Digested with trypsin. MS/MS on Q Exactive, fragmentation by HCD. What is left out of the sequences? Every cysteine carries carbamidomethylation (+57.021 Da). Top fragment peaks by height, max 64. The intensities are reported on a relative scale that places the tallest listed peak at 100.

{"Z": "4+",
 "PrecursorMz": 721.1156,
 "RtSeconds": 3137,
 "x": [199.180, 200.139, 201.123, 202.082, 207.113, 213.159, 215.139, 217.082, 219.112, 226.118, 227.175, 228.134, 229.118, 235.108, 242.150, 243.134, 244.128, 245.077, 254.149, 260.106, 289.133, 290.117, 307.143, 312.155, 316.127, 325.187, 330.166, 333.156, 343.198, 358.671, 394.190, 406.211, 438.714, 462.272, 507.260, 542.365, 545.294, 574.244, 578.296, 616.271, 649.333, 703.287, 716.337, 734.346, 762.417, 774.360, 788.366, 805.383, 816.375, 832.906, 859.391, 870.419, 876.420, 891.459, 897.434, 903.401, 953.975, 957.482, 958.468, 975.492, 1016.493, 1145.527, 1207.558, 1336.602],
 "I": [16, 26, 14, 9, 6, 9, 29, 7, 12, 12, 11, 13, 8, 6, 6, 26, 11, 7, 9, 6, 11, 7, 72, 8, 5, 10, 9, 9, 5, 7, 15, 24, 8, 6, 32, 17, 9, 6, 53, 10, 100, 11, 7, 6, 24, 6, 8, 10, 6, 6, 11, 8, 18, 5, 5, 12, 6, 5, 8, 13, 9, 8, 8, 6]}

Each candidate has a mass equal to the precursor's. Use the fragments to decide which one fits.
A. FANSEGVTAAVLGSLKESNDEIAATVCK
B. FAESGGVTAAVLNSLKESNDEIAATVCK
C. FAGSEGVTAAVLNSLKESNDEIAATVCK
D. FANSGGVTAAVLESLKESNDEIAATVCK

Best fit: D
Count of matched b and y ions: 12 for A, 11 for B, 11 for C and 18 for D.

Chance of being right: 99%
Ion assignments: 201.123 VT internal, 202.082 NS internal, 213.159 VL internal, 215.139 LE-CO internal, 217.082 ES internal, 219.112 b2, 226.118 TAA-H2O internal, 242.150 AAV internal, 243.134 LE internal, 244.128 TAA internal, 245.077 DE internal, 260.106 VC internal, 289.133 y2-H2O, 290.117 y2-NH3, 307.143 y2, 312.155 LES-H2O internal, 316.127 b3-NH3, 330.166 LES internal, 333.156 b3, 343.198 VTAA internal, 406.211 y3, 507.260 y4, 578.296 y5, 616.271 b7-NH3, 649.333 y6, 716.337 b8-H2O, 734.346 b8, 762.417 y7, 805.383 b9, 832.906 y15++, 859.391 b10-NH3, 876.420 b10, 891.459 y8, 897.434 y16++, 953.975 y17++, 957.482 b11-H2O, 958.468 b11-NH3, 975.492 b11, 1207.558 y11, 1336.602 y12